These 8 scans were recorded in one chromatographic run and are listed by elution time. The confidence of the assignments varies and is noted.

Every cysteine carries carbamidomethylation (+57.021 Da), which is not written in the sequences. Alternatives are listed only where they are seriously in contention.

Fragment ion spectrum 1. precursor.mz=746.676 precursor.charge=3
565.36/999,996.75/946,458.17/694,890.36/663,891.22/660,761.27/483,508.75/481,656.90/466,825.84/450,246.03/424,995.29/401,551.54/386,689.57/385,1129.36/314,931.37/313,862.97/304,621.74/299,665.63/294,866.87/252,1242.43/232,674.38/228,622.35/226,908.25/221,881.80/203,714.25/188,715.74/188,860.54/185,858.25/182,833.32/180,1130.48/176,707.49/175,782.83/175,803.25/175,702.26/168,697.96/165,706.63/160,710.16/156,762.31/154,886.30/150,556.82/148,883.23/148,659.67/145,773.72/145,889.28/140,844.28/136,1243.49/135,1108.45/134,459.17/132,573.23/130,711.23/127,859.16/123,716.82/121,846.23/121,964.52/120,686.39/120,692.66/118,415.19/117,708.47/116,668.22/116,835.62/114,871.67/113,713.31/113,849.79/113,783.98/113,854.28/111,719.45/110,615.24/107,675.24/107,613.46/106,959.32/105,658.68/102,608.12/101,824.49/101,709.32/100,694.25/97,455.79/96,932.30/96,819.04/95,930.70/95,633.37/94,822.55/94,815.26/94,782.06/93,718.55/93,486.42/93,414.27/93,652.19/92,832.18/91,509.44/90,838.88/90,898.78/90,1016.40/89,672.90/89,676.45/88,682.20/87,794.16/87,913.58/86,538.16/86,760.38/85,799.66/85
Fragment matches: {"246.03": "y2 +AR", "458.17": "y4 +PD", "573.23": "y5 +D", "761.27": "y7 +ST", "908.25": "y8 +M[+15.9949]", "995.29": "y9 +S", "1108.45": "y10 +I", "931.37": "y17(2+)", "959.32": "b8", "1016.40": "b9 +G", "508.75": "b9(2+)", "1129.36": "b10 +I", "565.36": "b10(2+)", "1242.43": "b11 +I", "621.74": "b11(2+)", "890.36": "b16(2+)", "996.75": "b18(2+) +PD", "710.16": "b6-NH3", "459.17": "y4+i", "762.31": "y7+i", "1130.48": "b10+i", "1243.49": "b11+i"}
First choice: DNFHGRTMGIISM[+15.9949]STDPDAR picked at isotope +1
Certainty: 0.99
Calculated mass: 2236.0001 Da

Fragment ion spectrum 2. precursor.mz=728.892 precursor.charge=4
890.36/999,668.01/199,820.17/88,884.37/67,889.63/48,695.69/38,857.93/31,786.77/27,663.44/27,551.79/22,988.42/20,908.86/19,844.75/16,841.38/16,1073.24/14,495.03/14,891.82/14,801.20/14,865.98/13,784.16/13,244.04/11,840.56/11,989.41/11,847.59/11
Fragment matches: {"786.77": "y14(2+)", "820.17": "y22(3+)", "668.01": "b19-H2O(3+) or b6"}
First choice: DQPITLVVTKKDGSVVEIPCKHTMSK picked at isotope +2
Certainty: 0.90
Calculated mass: 2909.5355 Da

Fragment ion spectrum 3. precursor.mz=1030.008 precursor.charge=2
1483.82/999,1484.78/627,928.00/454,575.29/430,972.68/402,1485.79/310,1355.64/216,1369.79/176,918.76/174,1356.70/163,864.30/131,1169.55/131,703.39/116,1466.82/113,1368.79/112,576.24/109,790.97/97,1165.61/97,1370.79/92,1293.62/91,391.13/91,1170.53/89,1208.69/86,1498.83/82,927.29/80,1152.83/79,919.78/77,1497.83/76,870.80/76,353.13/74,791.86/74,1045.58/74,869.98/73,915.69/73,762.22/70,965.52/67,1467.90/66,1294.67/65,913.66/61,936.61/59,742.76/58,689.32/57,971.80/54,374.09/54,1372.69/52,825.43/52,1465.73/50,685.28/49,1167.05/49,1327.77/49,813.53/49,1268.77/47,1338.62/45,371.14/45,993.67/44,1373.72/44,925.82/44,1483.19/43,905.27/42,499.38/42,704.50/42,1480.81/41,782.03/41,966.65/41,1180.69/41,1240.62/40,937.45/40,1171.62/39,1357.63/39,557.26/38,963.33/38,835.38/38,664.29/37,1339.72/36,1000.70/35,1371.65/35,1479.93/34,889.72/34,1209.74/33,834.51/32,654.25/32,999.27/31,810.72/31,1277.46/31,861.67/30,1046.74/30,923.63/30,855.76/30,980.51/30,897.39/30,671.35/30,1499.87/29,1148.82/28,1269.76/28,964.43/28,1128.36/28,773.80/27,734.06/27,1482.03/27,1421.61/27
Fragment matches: {"391.13": "y2 +WW", "575.29": "y4 +PS", "703.39": "y5 +K", "1169.55": "y8 +RYF", "1268.77": "y9 +V", "1369.79": "y10 +T", "1497.83": "y11 +Q", "864.30": "y13(2+) +TK", "689.32": "b6", "1045.58": "b9 +TVR", "1208.69": "b10 +Y", "1355.64": "b11 +F", "1483.82": "b12 +K", "790.97": "b13(2+) +P", "557.26": "y4-H2O", "1480.81": "y11-NH3", "671.35": "b6-H2O", "1338.62": "b11-NH3", "1465.73": "b12-H2O", "1466.82": "b12-NH3", "576.24": "y4+i", "704.50": "y5+i", "1046.74": "b9+i", "1170.53": "y8+i", "1209.74": "b10+i", "1269.76": "y9+i", "1339.72": "b11-NH3+i", "1356.70": "b11+i", "1370.79": "y10+i", "1467.90": "b12-NH3+i", "1484.78": "b12+i", "1498.83": "y11+i"}
First choice: DSETKQTVRYFKPSWW picked at isotope +1
Certainty: 0.99
Calculated mass: 2057.0007 Da

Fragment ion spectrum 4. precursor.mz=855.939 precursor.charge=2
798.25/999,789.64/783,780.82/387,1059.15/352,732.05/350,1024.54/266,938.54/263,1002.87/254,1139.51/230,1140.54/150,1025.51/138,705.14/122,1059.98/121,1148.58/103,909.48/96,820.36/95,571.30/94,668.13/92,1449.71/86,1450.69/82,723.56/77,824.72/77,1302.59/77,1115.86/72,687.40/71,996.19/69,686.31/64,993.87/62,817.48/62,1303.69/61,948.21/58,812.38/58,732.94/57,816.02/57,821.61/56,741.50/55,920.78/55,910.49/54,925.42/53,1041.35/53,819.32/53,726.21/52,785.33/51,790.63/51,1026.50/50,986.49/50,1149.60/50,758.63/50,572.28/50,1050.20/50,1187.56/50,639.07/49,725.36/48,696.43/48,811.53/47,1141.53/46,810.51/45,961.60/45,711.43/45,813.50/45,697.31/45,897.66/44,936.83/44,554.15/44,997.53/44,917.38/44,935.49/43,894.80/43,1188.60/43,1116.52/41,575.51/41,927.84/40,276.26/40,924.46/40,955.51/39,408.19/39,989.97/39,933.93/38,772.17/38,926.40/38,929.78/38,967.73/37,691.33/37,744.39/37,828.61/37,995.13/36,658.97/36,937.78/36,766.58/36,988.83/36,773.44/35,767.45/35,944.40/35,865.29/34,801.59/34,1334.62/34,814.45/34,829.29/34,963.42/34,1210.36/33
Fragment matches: {"408.19": "y3 +FKN", "571.30": "y4 +Y", "686.31": "y5 +D", "785.33": "y6 +V", "705.14": "y11(2+)", "798.25": "y12(2+) +W", "812.38": "b6", "925.42": "b7 +L", "1024.54": "b8 +V", "1139.51": "b9 +D", "1302.59": "b10 +Y", "1449.71": "b11 +F", "789.64": "b12(2+) +K", "926.40": "b7+i", "1025.51": "b8+i", "1140.54": "b9+i", "1303.69": "b10+i", "1450.69": "b11+i"}
First choice: DWPREKLVDYFKN picked at isotope +1
Certainty: 0.99
Calculated mass: 1708.8573 Da

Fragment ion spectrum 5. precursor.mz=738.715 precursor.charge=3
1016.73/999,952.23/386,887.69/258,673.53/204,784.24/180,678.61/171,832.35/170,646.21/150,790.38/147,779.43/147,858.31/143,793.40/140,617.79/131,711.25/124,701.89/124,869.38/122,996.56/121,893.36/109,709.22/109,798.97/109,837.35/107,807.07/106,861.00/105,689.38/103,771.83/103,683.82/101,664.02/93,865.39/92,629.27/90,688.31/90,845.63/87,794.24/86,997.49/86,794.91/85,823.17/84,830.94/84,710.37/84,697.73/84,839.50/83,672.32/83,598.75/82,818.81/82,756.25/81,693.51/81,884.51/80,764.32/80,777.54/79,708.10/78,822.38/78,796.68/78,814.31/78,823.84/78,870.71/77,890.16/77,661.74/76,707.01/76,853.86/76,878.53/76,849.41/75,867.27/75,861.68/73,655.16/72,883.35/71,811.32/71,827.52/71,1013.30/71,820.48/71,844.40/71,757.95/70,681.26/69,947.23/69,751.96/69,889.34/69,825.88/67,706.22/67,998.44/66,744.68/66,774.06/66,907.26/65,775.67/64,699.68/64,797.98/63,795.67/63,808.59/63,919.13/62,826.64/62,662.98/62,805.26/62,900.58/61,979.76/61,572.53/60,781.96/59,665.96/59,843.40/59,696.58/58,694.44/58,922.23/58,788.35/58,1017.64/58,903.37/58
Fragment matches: {"756.25": "y6", "869.38": "y7 +L", "996.56": "b9", "793.40": "b15(2+)", "887.69": "b17(2+) +ST", "952.23": "b18(2+) +E", "1016.73": "b19(2+) +E", "997.49": "b9+i"}
First choice: VAIENKEVLFGGSLKSTEEY picked at isotope +1
Certainty: 0.99
Calculated mass: 2212.1263 Da

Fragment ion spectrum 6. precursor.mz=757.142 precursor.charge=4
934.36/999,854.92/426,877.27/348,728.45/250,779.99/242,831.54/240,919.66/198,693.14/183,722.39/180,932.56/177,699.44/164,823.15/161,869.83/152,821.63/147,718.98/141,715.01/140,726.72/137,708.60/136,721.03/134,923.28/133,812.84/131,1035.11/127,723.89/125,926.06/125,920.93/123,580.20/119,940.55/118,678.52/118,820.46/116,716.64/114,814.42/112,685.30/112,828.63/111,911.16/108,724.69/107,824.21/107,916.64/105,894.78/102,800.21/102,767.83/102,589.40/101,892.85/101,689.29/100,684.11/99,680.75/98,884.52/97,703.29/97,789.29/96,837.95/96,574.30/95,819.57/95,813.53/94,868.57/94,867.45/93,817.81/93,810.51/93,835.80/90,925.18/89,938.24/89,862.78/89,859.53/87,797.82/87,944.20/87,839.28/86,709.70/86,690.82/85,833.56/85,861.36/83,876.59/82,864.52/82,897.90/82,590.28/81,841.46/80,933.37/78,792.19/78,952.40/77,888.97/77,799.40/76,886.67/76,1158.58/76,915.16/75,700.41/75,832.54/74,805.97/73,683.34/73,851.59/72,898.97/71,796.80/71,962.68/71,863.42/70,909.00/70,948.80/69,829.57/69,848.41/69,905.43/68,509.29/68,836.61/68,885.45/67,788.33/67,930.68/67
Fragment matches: {"589.40": "y5", "831.54": "y7 +EL", "932.56": "y8 +T", "1158.58": "y10 +PE", "877.27": "b14(2+)", "934.36": "b15(2+) or b7", "832.54": "y7+i", "933.37": "y8+i"}
First choice: DVFIRRFVLCASCQNPETELSINKK picked at isotope +1
Certainty: 0.90
Calculated mass: 3023.5321 Da

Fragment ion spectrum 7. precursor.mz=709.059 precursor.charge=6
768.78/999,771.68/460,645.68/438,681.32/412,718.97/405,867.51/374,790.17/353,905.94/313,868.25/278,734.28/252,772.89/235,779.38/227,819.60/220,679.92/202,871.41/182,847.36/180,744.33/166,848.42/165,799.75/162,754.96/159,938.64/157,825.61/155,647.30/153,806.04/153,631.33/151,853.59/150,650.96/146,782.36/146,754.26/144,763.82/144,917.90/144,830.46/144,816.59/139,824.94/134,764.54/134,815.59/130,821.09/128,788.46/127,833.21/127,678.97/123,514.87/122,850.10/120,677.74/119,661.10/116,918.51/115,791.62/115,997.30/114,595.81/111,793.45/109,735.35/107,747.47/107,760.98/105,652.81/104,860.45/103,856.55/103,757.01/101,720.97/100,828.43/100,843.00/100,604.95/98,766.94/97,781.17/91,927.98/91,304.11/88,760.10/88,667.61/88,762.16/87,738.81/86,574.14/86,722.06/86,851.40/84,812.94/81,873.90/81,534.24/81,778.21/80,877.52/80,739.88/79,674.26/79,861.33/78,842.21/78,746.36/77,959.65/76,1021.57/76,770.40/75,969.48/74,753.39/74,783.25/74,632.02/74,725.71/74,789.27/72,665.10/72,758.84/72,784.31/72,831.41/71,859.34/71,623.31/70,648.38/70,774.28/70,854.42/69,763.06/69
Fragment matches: {"304.11": "y2 +ER", "534.24": "y4 +TE", "647.30": "y5 +I", "734.28": "y6 +S", "847.36": "y7 +L", "867.51": "y24(3+)", "645.68": "b11(2+)", "718.97": "b12(2+) +F", "768.78": "b13(2+) +V", "853.59": "b15(2+) +IG", "859.34": "b7-NH3", "771.68": "y14(2+) or y21(3+)", "648.38": "y5+i", "735.35": "y6+i"}
First choice: DREFATRLSNVFVIGETGKSWISLPKGKGVKLSITEER picked at isotope +1
Certainty: 0.90
Calculated mass: 4247.3066 Da

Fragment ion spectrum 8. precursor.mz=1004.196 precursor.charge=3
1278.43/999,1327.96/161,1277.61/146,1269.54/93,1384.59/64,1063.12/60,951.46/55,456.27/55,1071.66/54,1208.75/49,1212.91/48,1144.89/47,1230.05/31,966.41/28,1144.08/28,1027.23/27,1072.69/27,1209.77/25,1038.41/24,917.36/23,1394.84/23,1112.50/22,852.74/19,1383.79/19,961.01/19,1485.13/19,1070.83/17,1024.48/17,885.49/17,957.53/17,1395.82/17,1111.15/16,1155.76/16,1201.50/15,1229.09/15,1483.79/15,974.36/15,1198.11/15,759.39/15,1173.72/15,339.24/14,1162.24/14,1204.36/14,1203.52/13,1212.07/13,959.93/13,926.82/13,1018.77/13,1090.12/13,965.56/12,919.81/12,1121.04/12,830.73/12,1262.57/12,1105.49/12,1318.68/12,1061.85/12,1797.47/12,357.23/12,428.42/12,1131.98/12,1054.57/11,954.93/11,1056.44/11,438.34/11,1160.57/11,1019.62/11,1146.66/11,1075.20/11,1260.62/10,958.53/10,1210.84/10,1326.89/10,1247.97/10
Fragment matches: {"1071.66": "y11", "1208.75": "y12 +H", "1394.84": "y14 +SV", "1144.08": "y23(2+)", "1277.61": "y26(2+) +PGL", "456.27": "b4", "1269.54": "y26-NH3(2+)", "1072.69": "y11+i", "1395.82": "y14+i"}
First choice: DKIVPGLYAAGEAACVSVHGGNRLGANSLL picked at isotope +1
Certainty: 0.75
Runners-up: DKIVPGLYAAGEAACVSVHGGNRLGAN[+0.9840]SLL, 0.05; DKIVPGLYAAGEAACVSVHGGN[+0.9840]RLGANSLL, 0.05
A deamidated peptide is hard to tell from a heavier isotope of the unmodified one.

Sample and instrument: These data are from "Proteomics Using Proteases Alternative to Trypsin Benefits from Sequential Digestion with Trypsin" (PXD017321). organism=Schizosaccharomyces pombe OY26. Recorded for this sample: strain: oy26; material: whole cell lysate; extract: in-gel digest with AspN. Digestion was done with Asp-N. Instrument: LTQ Orbitrap Elite, CID. Fragment m/z values are accurate only to about 0.5.